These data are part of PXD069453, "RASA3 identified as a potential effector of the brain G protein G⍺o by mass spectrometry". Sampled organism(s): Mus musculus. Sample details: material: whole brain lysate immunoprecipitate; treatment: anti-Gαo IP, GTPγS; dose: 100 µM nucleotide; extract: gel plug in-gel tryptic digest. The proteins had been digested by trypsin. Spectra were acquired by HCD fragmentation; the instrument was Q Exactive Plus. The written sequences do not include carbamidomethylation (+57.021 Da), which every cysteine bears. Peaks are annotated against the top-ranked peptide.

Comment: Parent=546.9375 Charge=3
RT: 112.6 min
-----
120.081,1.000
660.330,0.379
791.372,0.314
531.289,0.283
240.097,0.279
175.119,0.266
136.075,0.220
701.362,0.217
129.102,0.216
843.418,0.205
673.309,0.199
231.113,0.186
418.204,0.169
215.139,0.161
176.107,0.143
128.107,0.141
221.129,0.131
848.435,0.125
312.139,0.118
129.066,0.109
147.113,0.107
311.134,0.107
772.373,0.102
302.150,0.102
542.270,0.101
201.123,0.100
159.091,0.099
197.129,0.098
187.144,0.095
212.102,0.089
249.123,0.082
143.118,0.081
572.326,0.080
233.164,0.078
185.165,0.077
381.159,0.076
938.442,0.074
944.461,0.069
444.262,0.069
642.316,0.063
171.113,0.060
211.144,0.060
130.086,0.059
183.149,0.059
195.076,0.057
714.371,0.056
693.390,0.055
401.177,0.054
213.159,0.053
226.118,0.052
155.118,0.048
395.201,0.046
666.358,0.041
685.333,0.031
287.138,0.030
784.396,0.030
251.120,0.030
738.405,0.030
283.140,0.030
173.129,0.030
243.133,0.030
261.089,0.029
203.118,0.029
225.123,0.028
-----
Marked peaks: 175.119 y1, 418.204 y3, 531.289 y4, 660.330 y5, 791.372 y6, 938.442 y7, 444.262 b4, 572.326 b5, 701.362 b6, 848.435 b7, 287.138 y2-17, 401.177 y3-17, 642.316 y5-18, 215.139 internal-EI-28, 225.123 internal-EI-18, 243.133 internal-EI, 261.089 internal-ME, 120.081 imm(F)
Best hit: KLAMQEFMEINER
P(correct): 0.99
PTMs: none; Monoisotopic mass: 1637.7905 Da; Share of listed intensity explained: 44%; Bonds covered: 8 of 12; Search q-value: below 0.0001; Neutral mass: 1637.791 Da; Residues the ladder does not order: K1-M4, N11-E12